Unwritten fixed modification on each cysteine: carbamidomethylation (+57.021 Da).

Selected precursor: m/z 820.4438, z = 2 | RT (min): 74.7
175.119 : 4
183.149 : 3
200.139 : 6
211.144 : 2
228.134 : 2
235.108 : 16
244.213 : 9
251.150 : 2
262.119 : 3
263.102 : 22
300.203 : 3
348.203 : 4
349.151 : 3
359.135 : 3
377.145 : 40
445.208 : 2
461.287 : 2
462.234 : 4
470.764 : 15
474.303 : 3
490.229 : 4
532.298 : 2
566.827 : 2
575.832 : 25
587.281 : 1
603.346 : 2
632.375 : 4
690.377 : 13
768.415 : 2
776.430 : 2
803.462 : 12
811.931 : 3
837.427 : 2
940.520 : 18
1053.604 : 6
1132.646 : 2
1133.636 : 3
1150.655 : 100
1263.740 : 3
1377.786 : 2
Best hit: DFNIPIHLSEVVTR (confidence 99%)
Theoretical neutral mass: 1638.8730 Da
Intensity explained: 94%
Measured neutral mass: 1638.873 Da
Marked peaks:
ion	m/z
y1	175.12
internal-IP-CO	183.15
internal-NI-CO	200.14
internal-IP	211.14
internal-NI	228.13
a2	235.11
internal-IH	251.15
internal-FN	262.12
b2	263.10
internal-PIH	348.20
a3	349.15
b3-H2O	359.14
b3	377.15
internal-IPIH	461.29
a4	462.23
y8(2+)	470.76
y4	474.30
b4	490.23
y10-H2O(2+)	566.83
y10(2+)	575.83
b5	587.28
y5	603.35
y11(2+)	632.38
y6	690.38
y7	803.46
parent-NH3(2+)	811.93
b7	837.43
y8	940.52
y9	1053.60
y10-H2O	1132.65
y10-NH3	1133.64
y10	1150.66
y11	1263.74
y12	1377.79

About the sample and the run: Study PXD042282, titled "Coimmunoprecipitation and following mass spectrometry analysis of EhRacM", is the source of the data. The specimen is from Entamoeba histolytica HM-1:IMSS. Sample conditions: strain: HM-1:IMSS; material: trophozoites; genotype: empty vector (pEhEx-HA mock); treatment: DSP crosslinking; medium: BIS medium; extract: anti-HA co-immunoprecipitation eluate. The proteins were cleaved with trypsin. Instrument of acquisition: Orbitrap Fusion Lumos.